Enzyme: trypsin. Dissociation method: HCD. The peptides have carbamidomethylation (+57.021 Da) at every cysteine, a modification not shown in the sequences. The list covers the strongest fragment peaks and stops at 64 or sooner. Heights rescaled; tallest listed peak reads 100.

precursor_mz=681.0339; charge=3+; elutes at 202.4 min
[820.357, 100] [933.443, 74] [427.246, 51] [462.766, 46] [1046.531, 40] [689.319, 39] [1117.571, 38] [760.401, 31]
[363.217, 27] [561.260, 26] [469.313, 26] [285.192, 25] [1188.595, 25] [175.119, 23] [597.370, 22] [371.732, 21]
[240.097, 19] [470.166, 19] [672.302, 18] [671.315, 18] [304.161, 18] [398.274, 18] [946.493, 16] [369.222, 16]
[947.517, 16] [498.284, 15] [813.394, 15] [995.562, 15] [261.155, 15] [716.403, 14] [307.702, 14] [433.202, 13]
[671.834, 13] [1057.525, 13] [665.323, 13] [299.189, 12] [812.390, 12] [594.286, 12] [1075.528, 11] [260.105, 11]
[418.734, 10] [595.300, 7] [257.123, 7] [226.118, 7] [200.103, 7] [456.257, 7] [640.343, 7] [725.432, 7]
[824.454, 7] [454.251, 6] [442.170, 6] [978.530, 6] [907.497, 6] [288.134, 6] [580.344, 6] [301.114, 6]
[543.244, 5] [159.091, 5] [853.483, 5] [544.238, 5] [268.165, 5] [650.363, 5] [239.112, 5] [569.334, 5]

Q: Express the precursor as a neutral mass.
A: (m/z − 1.00728) × 3 = 2040.080 Da.

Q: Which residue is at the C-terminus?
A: R = arginine.

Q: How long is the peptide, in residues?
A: The peptide is 17 residues long.

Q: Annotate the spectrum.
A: 175.119 (y1) | 200.103 (int(AQ)) | 257.123 (int(QQ)) | 260.105 (int(MQ)) | 268.165 (b2-17) | 285.192 (b2) | 299.189 (b5^2) | 304.161 (y2) | 363.217 (b6^2) | 398.274 (b3) | 418.734 (b7-17^2) | 427.246 (b7^2) | 433.202 (y3) | 454.251 (b8-17^2) | 462.766 (b8^2) | 469.313 (b4) | 498.284 (b9^2) | 544.238 (y4-17) | 561.260 (y4) | 580.344 (b5-17) | 597.370 (b5) | 671.315 (y5-18) | 689.319 (y5) | 725.432 (b6) | 820.357 (y6) | 853.483 (b7) | 907.497 (b8-17) | 933.443 (y7) | 978.530 (b9-17) | 995.562 (b9) | 1046.531 (y8) | 1117.571 (y9) | 1188.595 (y10)

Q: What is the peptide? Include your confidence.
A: (carb)-LKLAQQQAALLMQQEER (near certain, 99%)

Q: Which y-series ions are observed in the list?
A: y1, y2, y3, y4, y5, y6, y7, y8, y9 and y10.